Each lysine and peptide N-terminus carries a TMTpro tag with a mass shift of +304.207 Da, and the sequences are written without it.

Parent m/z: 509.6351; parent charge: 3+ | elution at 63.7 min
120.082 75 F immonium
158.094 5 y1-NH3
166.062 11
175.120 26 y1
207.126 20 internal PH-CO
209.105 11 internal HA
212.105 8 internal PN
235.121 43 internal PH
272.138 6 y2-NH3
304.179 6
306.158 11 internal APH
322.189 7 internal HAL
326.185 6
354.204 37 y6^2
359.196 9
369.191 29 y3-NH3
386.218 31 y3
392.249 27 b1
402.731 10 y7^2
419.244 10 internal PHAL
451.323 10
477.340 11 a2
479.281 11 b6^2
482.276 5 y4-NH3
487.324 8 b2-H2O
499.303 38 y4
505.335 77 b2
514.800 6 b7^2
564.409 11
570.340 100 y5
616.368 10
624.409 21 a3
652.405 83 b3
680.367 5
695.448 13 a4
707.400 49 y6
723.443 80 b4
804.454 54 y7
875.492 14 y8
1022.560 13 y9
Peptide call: SLFAPHALPNR
Confidence: firm
PTMs: only the fixed ones; Monoisotopic mass: 1525.8690 Da; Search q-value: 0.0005; Protein match: Palmitoyltransferase ZDHHC8 (Zdhhc8, Q5Y5T5); Position in protein: 461-471; Species: Mus musculus; Measured neutral mass: 1525.883 Da

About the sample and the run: Organism(s): Mus musculus. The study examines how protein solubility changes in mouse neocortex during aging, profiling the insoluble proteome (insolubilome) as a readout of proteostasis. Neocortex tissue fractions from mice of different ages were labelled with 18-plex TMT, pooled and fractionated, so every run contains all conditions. The sample: run type: fraction series; material: neocortex; fraction: basic pH fraction 20. Proteins were cut into peptides with trypsin. Data were collected with HCD fragmentation on Orbitrap Exploris 480.